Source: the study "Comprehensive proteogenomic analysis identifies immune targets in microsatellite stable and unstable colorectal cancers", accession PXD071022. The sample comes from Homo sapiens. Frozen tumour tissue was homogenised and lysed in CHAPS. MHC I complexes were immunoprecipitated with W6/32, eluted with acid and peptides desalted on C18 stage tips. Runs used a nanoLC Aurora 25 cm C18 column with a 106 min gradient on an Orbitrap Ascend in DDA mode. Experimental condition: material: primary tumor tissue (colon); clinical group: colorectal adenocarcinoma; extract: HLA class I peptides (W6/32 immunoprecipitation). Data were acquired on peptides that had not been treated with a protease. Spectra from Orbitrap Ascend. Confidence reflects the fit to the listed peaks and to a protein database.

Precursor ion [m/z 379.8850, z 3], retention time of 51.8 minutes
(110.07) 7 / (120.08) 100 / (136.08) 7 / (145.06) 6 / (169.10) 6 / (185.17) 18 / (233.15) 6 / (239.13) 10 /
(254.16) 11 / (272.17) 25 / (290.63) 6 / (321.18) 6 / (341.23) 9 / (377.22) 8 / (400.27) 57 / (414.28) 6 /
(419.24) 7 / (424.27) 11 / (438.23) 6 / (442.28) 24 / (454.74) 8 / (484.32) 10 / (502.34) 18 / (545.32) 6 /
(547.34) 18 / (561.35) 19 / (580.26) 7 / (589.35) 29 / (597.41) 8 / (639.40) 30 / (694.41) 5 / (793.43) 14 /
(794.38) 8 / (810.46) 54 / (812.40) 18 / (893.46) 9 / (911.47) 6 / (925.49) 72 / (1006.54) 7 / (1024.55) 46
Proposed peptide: IVDGNHRLTL (0.99)
PTMs: none | Formula: C49H84N16O15 | Monoisotopic mass: 1136.6302 Da | Precursor mass error: +2.6 ppm | Observed mass: 1136.633 Da
Peaks accounted for: 233.15 (y2+) | 502.34 (y4+) | 639.40 (y5+) | 377.22 (y6++) | 810.46 (y7+) | 925.49 (y8+) | 1024.55 (y9+) | 1006.54 (b9+) | 484.32 (y4-H2O+) | 793.43 (y7-NH3+) | 454.74 (y8-NH3++) | 185.17 (a2+) | 110.07 (H immonium)
Another precursor seems to contribute: RLATFFPRK/3 at m/z 379.23, with 341.23 (b3+) | 400.27 (y3+) | 442.28 (b4+) | 547.34 (y4+) | 589.35 (b5+) | 694.41 (y5+)